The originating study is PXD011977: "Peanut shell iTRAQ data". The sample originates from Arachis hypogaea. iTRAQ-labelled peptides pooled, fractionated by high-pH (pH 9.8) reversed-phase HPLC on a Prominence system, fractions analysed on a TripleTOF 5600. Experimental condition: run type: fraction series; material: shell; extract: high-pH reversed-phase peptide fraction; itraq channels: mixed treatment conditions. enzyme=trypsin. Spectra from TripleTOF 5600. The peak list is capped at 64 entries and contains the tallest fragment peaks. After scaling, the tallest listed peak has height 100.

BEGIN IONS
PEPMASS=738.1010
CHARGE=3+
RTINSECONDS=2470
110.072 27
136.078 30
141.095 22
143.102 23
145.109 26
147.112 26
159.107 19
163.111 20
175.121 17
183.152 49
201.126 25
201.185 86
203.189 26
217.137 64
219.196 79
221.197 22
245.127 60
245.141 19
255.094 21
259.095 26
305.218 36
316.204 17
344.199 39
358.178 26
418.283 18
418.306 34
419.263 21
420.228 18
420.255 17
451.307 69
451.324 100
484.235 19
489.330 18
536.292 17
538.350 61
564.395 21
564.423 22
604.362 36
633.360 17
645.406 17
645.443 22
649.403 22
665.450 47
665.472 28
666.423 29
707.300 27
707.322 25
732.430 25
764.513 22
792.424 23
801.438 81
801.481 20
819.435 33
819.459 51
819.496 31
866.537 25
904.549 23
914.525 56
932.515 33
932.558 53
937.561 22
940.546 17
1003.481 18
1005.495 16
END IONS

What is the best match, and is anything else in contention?
[+304.2054]-LADAGSIPFVASIQSK[+304.2054]
Match probability: 99%

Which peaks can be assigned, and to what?
344.20 → internal-PFV
418.31 → b1
451.32 → y1
489.33 → b2
538.35 → y2
604.36 → b3
666.42 → y3
732.43 → b5
801.44 → b6-18
819.46 → b6
866.54 → y5
904.55 → a7
914.53 → b7-18
932.56 → b7
937.56 → y6

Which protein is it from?
Pectin methylesterase (Ahy_B10g100822, A0A444WXS9), residues 12 to 27.

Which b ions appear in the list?
b1, b2, b3, b5, b6 and b7.

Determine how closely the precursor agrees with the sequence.
From the calculated m/z, 738.0981, an error of +3.9 ppm follows.